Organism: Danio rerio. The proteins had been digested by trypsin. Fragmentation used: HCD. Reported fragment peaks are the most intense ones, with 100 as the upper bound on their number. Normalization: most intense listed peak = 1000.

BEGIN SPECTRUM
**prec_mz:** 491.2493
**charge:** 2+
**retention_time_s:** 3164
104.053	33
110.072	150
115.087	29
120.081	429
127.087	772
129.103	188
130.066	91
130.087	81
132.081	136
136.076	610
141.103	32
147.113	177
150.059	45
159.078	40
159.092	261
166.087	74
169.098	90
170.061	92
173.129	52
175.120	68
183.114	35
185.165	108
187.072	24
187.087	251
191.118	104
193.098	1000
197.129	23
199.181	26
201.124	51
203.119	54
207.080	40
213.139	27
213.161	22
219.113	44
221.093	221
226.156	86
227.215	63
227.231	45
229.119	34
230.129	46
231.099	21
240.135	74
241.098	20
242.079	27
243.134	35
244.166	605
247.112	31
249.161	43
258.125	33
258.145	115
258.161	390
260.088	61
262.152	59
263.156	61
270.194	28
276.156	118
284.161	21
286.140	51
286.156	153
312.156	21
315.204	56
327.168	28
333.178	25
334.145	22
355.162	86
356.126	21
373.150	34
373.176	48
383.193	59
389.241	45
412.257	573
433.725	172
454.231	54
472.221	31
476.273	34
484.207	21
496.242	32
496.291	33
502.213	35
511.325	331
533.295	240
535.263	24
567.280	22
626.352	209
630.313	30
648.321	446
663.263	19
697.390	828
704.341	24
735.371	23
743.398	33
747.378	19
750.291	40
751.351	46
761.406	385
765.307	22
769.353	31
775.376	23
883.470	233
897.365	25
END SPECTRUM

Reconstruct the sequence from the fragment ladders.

The neutral mass of the precursor (m/z 491.2493, 2+) is 980.484 Da.

Beginning at water plus a proton (19.018), read the y ions from the C-terminus:
y1 147.113: +128.095 = K
y2 276.156: +129.043 = E
y3 389.241: +113.085 = L/I
y4 476.273: +87.032 = S
y5 533.295: +57.022 = G
y6 648.321: +115.026 = D
y7 761.406: +113.085 = L/I
Step from the final y ion to the whole peptide (MH+): 220.09 = a gap consistent with G + Y

Partial sequence: <220.09>LDGSLEK. Each L may be isoleucine.

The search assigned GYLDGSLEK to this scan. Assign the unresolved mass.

220.09 Da is GY, whose residues add up to 220.085.
Its calculated mass is 980.481 Da, and the precursor gives 980.484.

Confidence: 0.99
Interpreted peaks: y1-H2O 129.103; y1-NH3 130.087; Imm-Y 136.076; y1 147.113; a2 193.098; b2 221.093; y4-NH3²⁺ 230.129; int(DGS-H2O) 242.079; y2-H2O 258.145; int(DGS) 260.088; y2 276.156; int(LDG) 286.140; int(LDGS) 373.176; y3 389.241; y4 476.273; y5 533.295; y6-H2O 630.313; y6 648.321; y7-H2O 743.398; y7 761.406